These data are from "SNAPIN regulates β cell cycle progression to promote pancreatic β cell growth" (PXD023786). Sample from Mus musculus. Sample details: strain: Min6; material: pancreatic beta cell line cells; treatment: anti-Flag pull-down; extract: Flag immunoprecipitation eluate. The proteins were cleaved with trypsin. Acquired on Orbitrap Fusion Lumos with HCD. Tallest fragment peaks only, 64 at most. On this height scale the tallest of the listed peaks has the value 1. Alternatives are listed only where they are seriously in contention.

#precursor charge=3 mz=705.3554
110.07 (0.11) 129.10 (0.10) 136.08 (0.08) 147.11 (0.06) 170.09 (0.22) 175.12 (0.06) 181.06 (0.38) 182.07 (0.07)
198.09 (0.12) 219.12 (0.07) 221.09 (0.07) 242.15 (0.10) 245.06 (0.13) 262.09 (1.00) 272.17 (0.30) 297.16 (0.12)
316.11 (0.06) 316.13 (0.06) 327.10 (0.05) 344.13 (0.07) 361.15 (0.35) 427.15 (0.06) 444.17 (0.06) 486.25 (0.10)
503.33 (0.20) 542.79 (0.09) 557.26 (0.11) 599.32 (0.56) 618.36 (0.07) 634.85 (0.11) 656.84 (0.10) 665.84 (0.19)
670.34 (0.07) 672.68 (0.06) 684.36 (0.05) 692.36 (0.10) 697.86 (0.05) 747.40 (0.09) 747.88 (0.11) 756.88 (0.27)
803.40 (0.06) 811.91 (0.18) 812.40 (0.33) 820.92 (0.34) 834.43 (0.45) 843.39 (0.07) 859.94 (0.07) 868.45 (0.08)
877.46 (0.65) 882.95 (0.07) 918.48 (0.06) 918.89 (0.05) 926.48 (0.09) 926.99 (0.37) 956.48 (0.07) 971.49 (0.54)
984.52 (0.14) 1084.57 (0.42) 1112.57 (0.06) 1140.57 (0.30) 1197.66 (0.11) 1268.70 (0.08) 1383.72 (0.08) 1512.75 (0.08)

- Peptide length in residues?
  Residue count: 18.

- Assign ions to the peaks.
  262.09: b2, 877.46: y15++, 971.49: y8, 834.43: y7, 1084.57: y9, 926.99: y16++, 361.15: b3, 820.92: y14++, 812.40: y14-NH3++, 756.88: y13++, 503.33: y4, 811.91: y14-H2O++, 245.06: b2-NH3, 198.09: b2-CH4SO, 297.16: b3-CH4SO, 110.07: imm. H, 747.88: y13-H2O++, 1197.66: y10, 634.85: y11++, 692.36: y12++, 486.25: y8++, 242.15: int(LQ), 129.10: y1-H2O, 747.40: y6, 542.79: y9++, 1512.75: y13, 1268.70: y11, 1383.72: y12, 868.45: y15-H2O++, 344.13: b3-NH3, 618.36: y5, 147.11: y1, 444.17: int(QEDA), 918.48: y16-NH3++, 316.11: int(EDA)

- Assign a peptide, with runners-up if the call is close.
  NM[Oxidation]VLQEDAILHSEDSLRK
Estimated probability: 99%
Runners-up: nothing close

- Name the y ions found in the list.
  y1, y4, y5, y6, y7, y8, y9, y10, y11, y12, y13, y14, y15 and y16.

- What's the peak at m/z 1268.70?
  The m/z 1268.70 peak is y11, meaning the last 11 residues (AILHSEDSLRK), charge 1+.

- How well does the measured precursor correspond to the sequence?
  -1.4 ppm, based on a calculated m/z of 705.3564.